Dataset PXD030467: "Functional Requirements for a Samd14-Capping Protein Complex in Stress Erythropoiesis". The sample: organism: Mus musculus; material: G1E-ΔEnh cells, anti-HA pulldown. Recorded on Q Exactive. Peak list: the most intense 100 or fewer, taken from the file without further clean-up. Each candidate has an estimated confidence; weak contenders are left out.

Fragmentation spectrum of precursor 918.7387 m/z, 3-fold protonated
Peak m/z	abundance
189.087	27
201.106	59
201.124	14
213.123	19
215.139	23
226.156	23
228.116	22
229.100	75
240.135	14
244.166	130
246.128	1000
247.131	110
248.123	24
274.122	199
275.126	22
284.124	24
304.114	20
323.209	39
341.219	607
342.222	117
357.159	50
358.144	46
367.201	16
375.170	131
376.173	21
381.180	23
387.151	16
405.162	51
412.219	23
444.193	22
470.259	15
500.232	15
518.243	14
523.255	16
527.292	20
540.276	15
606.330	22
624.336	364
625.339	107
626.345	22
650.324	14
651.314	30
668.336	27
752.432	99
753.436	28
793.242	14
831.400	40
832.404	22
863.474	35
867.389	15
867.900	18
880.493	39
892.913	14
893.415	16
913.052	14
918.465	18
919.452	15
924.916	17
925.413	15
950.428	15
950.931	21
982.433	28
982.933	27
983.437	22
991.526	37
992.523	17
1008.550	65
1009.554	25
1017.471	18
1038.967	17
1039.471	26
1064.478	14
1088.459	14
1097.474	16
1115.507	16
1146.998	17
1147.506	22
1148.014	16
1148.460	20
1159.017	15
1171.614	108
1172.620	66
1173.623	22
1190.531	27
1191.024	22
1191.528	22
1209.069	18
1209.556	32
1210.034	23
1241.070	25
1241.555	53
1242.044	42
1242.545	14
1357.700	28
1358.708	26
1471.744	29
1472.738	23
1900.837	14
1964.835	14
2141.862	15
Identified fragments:
| m/z | ion |
|---|---|
| 244.166 | y2 |
| 341.219 | y3 |
| 470.259 | y4 |
| 527.292 | y5 |
| 624.336 | y6 |
| 752.432 | y7 |
| 880.493 | y8 |
| 1008.550 | y9 |
| 1171.614 | y10 |
| 1357.700 | y11 |
| 1471.744 | y12 |
| 867.389 | y14++ |
| 924.916 | y15++ |
| 982.433 | y16++ |
| 1038.967 | y17++ |
| 1146.998 | y19++ |
| 1190.531 | y20++ |
| 1241.070 | y21++ |
| 274.122 | b2 |
| 375.170 | b3 |
| 226.156 | y2-H2O |
| 323.209 | y3-H2O |
| 606.330 | y6-H2O |
| 863.474 | y8-NH3 |
| 991.526 | y9-NH3 |
| 892.913 | y15-CH4SO++ |
| 950.428 | y16-CH4SO++ |
| 357.159 | b3-H2O |
| 444.193 | b4-H2O |
| 246.128 | a2 |
| 913.052 | parent-NH3+++ |
| 189.087 | internal TS |
| 215.139 | internal IT |
| 284.124 | internal PGE |
| 304.114 | internal STD |
| 381.180 | internal PGEP |
| 405.162 | internal TSTD |
| 412.219 | internal KPGE |
| 247.131 | a2 13C |
| 275.126 | b2 13C |
| 342.222 | y3 13C |
| 376.173 | b3 13C |
| 625.339 | y6 13C |
| 626.345 | y6 13C2 |
| 753.436 | y7 13C |
| 867.900 | y14++ 13C |
| 893.415 | y15-CH4SO++ 13C |
| 925.413 | y15++ 13C |
| 950.931 | y16-CH4SO++ 13C |
| 982.933 | y16++ 13C |
| 983.437 | y16++ 13C2 |
| 992.523 | y9-NH3 13C |
| 1009.554 | y9 13C |
| 1039.471 | y17++ 13C |
| 1147.506 | y19++ 13C |
| 1148.014 | y19++ 13C2 |
| 1172.620 | y10 13C |
| 1173.623 | y10 13C2 |
| 1191.024 | y20++ 13C |
| 1191.528 | y20++ 13C2 |
| 1241.555 | y21++ 13C |
| 1242.044 | y21++ 13C2 |
| 1242.545 | y21++ 13C3 |
| 1358.708 | y11 13C |
| 1472.738 | y12 13C |
ID: C[+57.0215]ITSTDIDDDM[+15.9949]NWYQQKPGEPPK
Chance of being right: 99%
Next best: none close
Modifications: carbamidomethylation on C1 and oxidation on M11 | Error: -0.2 ppm | Bond coverage: 18 of 22 | Precursor neutral mass: 2753.194 Da | Order taken from the database: C1-I2, T5-D6, D10-M11, P22-K23